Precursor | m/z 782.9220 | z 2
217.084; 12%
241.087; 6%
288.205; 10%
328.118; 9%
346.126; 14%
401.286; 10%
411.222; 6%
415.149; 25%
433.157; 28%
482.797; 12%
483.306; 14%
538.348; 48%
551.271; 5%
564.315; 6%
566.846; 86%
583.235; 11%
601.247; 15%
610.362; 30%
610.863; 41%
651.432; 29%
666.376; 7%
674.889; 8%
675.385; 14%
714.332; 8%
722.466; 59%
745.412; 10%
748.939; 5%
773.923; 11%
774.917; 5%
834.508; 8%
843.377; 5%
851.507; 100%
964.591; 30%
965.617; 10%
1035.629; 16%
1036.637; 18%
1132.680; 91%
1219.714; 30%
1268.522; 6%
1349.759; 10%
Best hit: SEESPAIEAIHLLR
Certainty: confident
Other contenders: none
Modifications: none | Calculated monoisotopic mass: 1563.8257 Da | Explained intensity: 89% | Bond coverage: 11 of 13 | Measured neutral mass: 1563.829 Da | Peptide ends: one end was not made by the enzyme
Ions assigned:
217.084; 12% [b2]
241.087; 6% [unknown]
288.205; 10% [y2]
328.118; 9% [b3-H2O]
346.126; 14% [b3]
401.286; 10% [y3]
411.222; 6% [int(PAIE)]
415.149; 25% [b4-H2O]
433.157; 28% [b4]
482.797; 12% [y8^2]
483.306; 14% [unknown]
538.348; 48% [y4]
551.271; 5% [unknown]
564.315; 6% [unknown]
566.846; 86% [y10^2]
583.235; 11% [b6-H2O]
601.247; 15% [b6]
610.362; 30% [y11^2]
610.863; 41% [y11^2 M+1]
651.432; 29% [y5]
666.376; 7% [y12-NH3^2]
674.889; 8% [y12^2]
675.385; 14% [unknown]
714.332; 8% [b7]
722.466; 59% [y6]
745.412; 10% [unknown]
748.939; 5% [unknown]
773.923; 11% [precursor-H2O^2]
774.917; 5% [unknown]
834.508; 8% [unknown]
843.377; 5% [b8]
851.507; 100% [y7]
964.591; 30% [y8]
965.617; 10% [unknown]
1035.629; 16% [y9]
1036.637; 18% [y9 M+1]
1132.680; 91% [y10]
1219.714; 30% [y11]
1268.522; 6% [unknown]
1349.759; 10% [unknown]

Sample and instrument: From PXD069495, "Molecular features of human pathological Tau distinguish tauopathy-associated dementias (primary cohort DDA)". Taxon: Homo sapiens. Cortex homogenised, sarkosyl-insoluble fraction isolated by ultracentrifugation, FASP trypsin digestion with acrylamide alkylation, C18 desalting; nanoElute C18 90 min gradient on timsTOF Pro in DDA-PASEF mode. The sample: material: cerebral cortex; clinical group: chronic traumatic encephalopathy; extract: sarkosyl-insoluble fraction. The proteins underwent trypsin digestion. Which instrument? timsTOF Pro.